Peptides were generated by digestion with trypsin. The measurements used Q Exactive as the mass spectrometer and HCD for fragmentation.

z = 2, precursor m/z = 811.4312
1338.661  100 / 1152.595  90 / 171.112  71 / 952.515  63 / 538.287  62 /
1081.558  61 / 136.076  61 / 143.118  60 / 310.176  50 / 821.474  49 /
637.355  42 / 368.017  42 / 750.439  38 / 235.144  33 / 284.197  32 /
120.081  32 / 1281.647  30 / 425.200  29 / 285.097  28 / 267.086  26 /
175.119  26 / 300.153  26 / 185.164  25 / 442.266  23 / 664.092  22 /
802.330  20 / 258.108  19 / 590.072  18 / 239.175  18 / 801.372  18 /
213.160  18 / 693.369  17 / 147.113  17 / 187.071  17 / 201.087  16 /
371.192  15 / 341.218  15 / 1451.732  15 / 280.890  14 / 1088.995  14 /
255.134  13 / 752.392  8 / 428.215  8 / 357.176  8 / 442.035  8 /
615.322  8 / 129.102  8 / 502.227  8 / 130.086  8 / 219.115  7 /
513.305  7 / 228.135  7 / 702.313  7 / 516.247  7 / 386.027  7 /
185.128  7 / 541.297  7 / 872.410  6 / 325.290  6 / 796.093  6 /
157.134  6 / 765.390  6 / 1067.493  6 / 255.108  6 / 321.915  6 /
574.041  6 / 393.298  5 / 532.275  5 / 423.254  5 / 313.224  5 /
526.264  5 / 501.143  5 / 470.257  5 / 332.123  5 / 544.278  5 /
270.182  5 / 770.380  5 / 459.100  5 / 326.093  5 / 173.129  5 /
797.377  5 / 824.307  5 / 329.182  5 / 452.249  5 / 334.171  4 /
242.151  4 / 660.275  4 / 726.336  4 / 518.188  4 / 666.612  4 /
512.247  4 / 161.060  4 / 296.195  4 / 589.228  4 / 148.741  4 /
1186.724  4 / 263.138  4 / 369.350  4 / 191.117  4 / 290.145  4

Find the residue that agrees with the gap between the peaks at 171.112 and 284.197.
The gap equals 113.085 and corresponds to leucine or isoleucine (L/I), which has a residue mass of 113.084.

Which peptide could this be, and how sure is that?
GLLGEAEM[Oxidation]ALVLDFK
Confidence in the match: 99%
Runners-up: none found

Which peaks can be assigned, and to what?
147.113 [y1], 952.515 [y8], 1081.558 [y9], 1152.595 [y10], 1281.647 [y11], 1338.661 [y12], 1451.732 [y13], 171.112 [b2], 284.197 [b3], 341.218 [b4], 470.257 [b5], 541.297 [b6], 129.102 [y1-H2O], 130.086 [y1-NH3], 532.275 [y9-H2O++], 452.249 [b5-H2O], 143.118 [a2], 313.224 [a4], 442.266 [a5], 513.305 [a6], 258.108 [GEA internal], 300.153 [LGE internal], 371.192 [LGEA internal], 120.081 [immonium F]

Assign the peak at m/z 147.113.
At m/z 147.113: y1, corresponding to the last residue (K), charge 1+.